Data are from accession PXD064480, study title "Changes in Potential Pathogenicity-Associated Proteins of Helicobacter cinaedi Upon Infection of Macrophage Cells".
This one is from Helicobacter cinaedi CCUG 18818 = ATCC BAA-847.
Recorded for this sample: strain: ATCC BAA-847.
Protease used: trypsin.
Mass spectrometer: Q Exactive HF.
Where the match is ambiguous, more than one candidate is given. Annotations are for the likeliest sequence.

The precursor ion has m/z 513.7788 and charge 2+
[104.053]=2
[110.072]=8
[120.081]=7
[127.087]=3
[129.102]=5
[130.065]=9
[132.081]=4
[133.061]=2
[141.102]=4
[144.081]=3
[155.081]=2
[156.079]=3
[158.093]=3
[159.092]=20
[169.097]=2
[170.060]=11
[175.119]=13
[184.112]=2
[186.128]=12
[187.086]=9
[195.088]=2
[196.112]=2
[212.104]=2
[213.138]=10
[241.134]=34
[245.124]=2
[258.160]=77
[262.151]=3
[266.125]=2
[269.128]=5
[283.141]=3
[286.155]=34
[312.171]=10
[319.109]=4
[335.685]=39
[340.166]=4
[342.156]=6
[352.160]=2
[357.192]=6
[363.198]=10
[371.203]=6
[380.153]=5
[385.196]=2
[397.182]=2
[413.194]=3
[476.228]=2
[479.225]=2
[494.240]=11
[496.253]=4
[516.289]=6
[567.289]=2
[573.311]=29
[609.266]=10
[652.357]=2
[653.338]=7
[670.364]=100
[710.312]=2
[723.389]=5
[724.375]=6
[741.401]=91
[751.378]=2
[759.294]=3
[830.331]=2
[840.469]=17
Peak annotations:
- 175.119: y1
- 516.289: y5
- 573.311: y6
- 670.364: y7
- 335.685: y7++
- 741.401: y8
- 371.203: y8++
- 840.469: y9
- 286.155: b2
- 357.192: b3
- 158.093: y1-NH3
- 653.338: y7-NH3
- 724.375: y8-NH3
- 258.160: a2
- 127.087: int. PG-CO
- 141.102: int. AP-CO
- 155.081: int. PG
- 169.097: int. AP
- 212.104: int. PGG
- 283.141: int. APGG
- 397.182: int. PGGAN
- 496.253: int. PGGANV
- 159.092: imm W
Putative peptide: WVAPGGANVR
Match probability: 0.99
Close rivals: none close
Mods: none | Molecular formula: C46H71N15O12 | Monoisotopic mass: 1025.5407 Da | Mass error: +2.3 ppm | Intensity explained: 68% | Backbone bonds with an ion: 6 of 9 | Observed mass: 1025.543 Da | Order not shown by the fragments: G6-V9